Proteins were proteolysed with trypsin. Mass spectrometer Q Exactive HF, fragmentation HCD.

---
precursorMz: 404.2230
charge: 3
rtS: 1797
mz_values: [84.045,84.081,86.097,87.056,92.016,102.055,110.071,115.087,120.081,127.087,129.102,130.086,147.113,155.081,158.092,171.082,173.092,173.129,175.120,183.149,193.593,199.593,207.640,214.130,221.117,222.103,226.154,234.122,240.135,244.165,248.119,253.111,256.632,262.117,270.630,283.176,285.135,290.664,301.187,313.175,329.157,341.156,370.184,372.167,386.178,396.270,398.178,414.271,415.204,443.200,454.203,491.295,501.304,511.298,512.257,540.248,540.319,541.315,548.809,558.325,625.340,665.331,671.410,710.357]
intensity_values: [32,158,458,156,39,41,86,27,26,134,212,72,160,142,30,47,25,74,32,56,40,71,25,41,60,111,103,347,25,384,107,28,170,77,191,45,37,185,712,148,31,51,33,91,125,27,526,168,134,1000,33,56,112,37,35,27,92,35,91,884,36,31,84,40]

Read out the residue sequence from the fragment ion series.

Precursor m/z 404.2230, charge 3+, neutral mass 1209.647 Da.

The y-ion series, read from the C-terminus, with a start of 19.018 (water plus a proton):
y1 147.113: +128.095 = K
y2 244.165: +97.052 = P
y3 301.187: +57.022 = G
y4 414.271: +113.084 = L/I
y5 501.304: +87.033 = S
y6 558.325: +57.021 = G
y7 671.410: +113.085 = L/I
Between the last y ion and the whole peptide (MH+): 539.24 = residues left unassigned

The b ions, taken from the N-terminus, build up from a proton (1.007):
b? 386.178: +385.171 = residues left unassigned
b? 443.200: +57.022 = G
b? 540.248: +97.048 = P
b? 710.357: +170.109 = a gap that fits A + V, or G + L/I (order open)

From these steps alone: [385.171]GPLGSLGPK. Each L may be isoleucine.

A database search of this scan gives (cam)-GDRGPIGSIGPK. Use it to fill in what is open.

Gap 385.171 -> (cam)-GDR (385.171)
Its calculated mass is 1209.647 Da, and the precursor gives 1209.647.

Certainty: 0.90
Annotated peaks:
84.08 → Imm-K-NH3
86.10 → Imm-L/I
87.06 → a_1+
127.09 → GP-CO internal
129.10 → y_1-H2O+
130.09 → y_1-NH3+
147.11 → y_1+
155.08 → GP internal
193.59 → b_3++
207.64 → y_4++
214.13 → RG internal
222.10 → b_4++
226.15 → y_2-H2O+
244.17 → y_2+
262.12 → b_5-NH3++
270.63 → b_5++
283.18 → y_3-H2O+
301.19 → y_3+
329.16 → DRG internal
386.18 → b_3+
414.27 → y_4+
415.20 → a_4+
443.20 → b_4+
491.30 → y_10++
501.30 → y_5+
512.26 → a_5+
540.25 → b_5+
540.32 → y_6-H2O+
548.81 → y_11++
558.33 → y_6+
671.41 → y_7+
710.36 → b_7+